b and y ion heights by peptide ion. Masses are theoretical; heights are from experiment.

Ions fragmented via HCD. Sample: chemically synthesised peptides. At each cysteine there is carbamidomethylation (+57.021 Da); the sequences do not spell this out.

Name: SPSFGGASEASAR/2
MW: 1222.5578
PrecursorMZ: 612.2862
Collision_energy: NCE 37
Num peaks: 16
175.12 12 y1
185.09 45 b2
246.16 3 y2
272.12 19 b3
333.19 4 y3
404.23 18 y4
419.19 1 b4
533.27 6 y5
568.77 4 y12(2+)
620.30 20 y6
691.34 11 y7
748.36 31 y8
805.38 100 y9
952.45 42 y10
1039.48 53 y11
1049.45 2 b12

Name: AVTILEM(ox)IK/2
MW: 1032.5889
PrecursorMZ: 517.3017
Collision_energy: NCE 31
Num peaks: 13
147.11 5 y1
171.11 41 b2
260.20 4 y2
272.16 21 b3
325.18 2 y5(2+)
381.73 2 y6(2+)
385.24 3 b4
407.23 12 y3
432.25 2 y7(2+)
536.27 24 y4
649.36 100 y5
762.44 26 y6
863.49 70 y7

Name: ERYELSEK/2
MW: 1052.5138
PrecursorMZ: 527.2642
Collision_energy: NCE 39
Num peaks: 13
147.11 70 y1
276.16 13 y2
286.15 23 b2
363.19 21 y3
449.21 12 b3
462.74 8 y7(2+)
476.27 9 y4
578.26 100 b4
605.31 5 y5
691.34 40 b5
768.38 8 y6
778.37 45 b6
907.42 30 b7

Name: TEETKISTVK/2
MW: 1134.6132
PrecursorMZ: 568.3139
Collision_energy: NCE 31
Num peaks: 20
147.11 43 y1
231.10 91 b2
246.18 10 y2
347.23 8 y3
360.14 22 b3
388.75 4 y7(2+)
434.26 25 y4
453.27 21 y8(2+)
461.19 9 b4
517.79 27 y9(2+)
547.34 32 y5
589.28 4 b5
675.44 24 y6
702.37 10 b6
776.49 60 y7
789.40 5 b7
890.45 11 b8
905.53 100 y8
989.51 9 b9
1034.57 7 y9

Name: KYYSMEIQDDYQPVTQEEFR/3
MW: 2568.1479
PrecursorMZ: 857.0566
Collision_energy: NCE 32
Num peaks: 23
175.12 3 y1
292.17 1 b2
322.19 8 y2
451.23 4 y3
455.23 3 b3
503.25 15 y8(2+)
542.26 2 b4
580.27 6 y4
637.27 1 b10(2+)
673.30 5 b5
708.33 7 y5
802.34 14 b6
809.38 29 y6
908.45 8 y7
915.43 13 b7
1005.50 100 y8
1043.49 4 b8
1133.56 6 y9
1158.51 3 b9
1273.54 16 b10
1436.60 4 b11
1526.68 1 y12
1564.66 3 b12

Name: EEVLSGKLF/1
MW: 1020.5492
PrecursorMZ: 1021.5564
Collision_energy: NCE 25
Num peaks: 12
259.09 6 b2
358.16 25 b3
407.27 17 y3
464.29 29 y4
471.24 13 b4
551.32 26 y5
558.28 18 b5
615.30 11 b6
664.40 20 y6
743.39 37 b7
763.47 15 y7
856.48 100 b8

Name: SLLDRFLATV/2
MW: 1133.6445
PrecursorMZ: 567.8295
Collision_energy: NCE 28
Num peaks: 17
118.09 12 y1
201.12 33 b2
219.13 52 y2
290.17 5 y3
314.21 3 b3
423.25 3 b7(2+)
458.77 8 b8(2+)
509.29 6 b9(2+)
550.32 1 y5
585.34 5 b5
706.42 4 y6
732.40 9 b6
821.45 17 y7
845.49 41 b7
916.53 100 b8
934.54 54 y8
1017.57 23 b9

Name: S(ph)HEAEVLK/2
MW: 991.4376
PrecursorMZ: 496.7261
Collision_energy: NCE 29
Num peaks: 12
147.11 100 y1
260.20 44 y2
305.06 22 b2
359.27 18 y3
413.23 17 y7(2+)
434.11 7 b3
505.14 7 b4
559.34 29 y5
634.19 23 b5
688.39 53 y6
733.26 25 b6
846.34 5 b7

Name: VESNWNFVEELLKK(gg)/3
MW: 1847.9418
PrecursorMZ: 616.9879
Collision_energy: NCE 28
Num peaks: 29
229.12 63 b2
261.16 24 y1
308.21 3 y4(2+)
316.15 5 b3
372.73 2 y5(2+)
389.25 37 y2
430.19 7 b4
437.26 5 y6(2+)
486.79 6 y7(2+)
502.33 44 y3
560.32 4 y8(2+)
615.42 32 y4
616.27 8 b5
617.35 9 y9(2+)
710.39 12 y10(2+)
730.32 36 b6
744.46 43 y5
767.41 5 y11(2+)
810.92 38 y12(2+)
873.50 100 y6
875.44 11 y13(2+)
877.38 40 b7
972.57 31 y7
976.45 6 b8
1105.49 3 b9
1119.64 10 y8
1233.68 7 y9
1234.54 4 b10
1419.76 2 y10

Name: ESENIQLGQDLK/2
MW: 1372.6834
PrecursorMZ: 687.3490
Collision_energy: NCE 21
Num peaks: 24
147.11 13 y1
217.08 5 b2
260.20 12 y2
346.12 4 b3
375.22 15 y3
457.77 1 y8(2+)
460.17 11 b4
503.28 8 y4
514.79 4 y9(2+)
560.30 88 y5
573.25 28 b5
579.31 12 y10(2+)
622.83 4 y11(2+)
673.39 65 y6
701.31 11 b6
801.45 100 y7
814.39 13 b7
871.42 2 b8
914.53 21 y8
999.47 3 b9
1028.57 17 y9
1114.50 5 b10
1157.62 6 y10
1227.59 5 b11

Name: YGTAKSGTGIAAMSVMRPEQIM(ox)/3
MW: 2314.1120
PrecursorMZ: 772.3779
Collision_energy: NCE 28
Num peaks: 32
166.05 100 y1
221.09 4 b2
279.14 33 y2
322.14 3 b3
393.18 5 b4
395.20 3 y6(2+)
407.20 4 y3
468.74 11 b10(2+)
504.26 45 b11(2+)
521.27 7 b5
539.78 35 b12(2+)
605.30 5 b13(2+)
608.30 3 b6
633.29 39 y5
648.82 9 b14(2+)
763.87 9 b16(2+)
766.37 9 b8
789.39 37 y6
823.39 17 b9
841.92 78 b17(2+)
920.43 72 y7
936.48 19 b10
954.97 16 b19(2+)
1007.52 22 b11
1019.00 56 b20(2+)
1019.50 81 y8
1075.54 52 b21(2+)
1076.53 14 y21(2+)
1078.55 31 b12
1106.53 47 y9
1237.57 19 y10
1308.61 5 y11

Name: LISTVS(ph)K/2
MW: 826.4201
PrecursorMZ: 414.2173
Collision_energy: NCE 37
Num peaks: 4
147.11 100 y1
227.18 68 b2
314.11 38 y2
601.26 19 y5